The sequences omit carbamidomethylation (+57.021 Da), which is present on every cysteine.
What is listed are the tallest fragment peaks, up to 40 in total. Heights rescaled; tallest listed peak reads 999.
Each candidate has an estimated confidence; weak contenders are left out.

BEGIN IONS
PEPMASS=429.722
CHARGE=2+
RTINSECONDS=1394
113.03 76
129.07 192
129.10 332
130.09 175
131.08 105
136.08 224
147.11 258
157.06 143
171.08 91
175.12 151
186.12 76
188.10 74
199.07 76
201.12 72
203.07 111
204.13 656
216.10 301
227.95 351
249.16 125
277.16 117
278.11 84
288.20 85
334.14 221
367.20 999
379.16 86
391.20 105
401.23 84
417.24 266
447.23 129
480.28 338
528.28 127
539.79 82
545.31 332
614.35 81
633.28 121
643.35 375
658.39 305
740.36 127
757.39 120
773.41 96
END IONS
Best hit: TNYLYGK
Certainty: 99%
Formula: C40H59N9O12
Theoretical neutral mass: 857.4283 Da
Explained intensity: 59%
Bonds covered: 6 of 6
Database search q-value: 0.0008
Observed mass: 857.429 Da
Fragment ions: y1 = 147.11, y2 = 204.13, y3 = 367.20, y4 = 480.28, y5 = 643.35, y6 = 757.39, b2 = 216.10, b3 = 379.16, y1-H2O = 129.10, y1-NH3 = 130.09, y2-H2O = 186.12, y6-NH3 = 740.36, b2-NH3 = 199.07, a2 = 188.10, int YL-CO = 249.16, int YL = 277.16, int NY = 278.11, int NYL = 391.20, imm Y = 136.08

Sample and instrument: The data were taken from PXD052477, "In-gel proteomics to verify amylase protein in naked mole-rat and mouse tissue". Species in the dataset: Mus musculus and Heterocephalus glaber. The protease used was trypsin. Fragmentation by HCD; spectra measured on Orbitrap Exploris 480.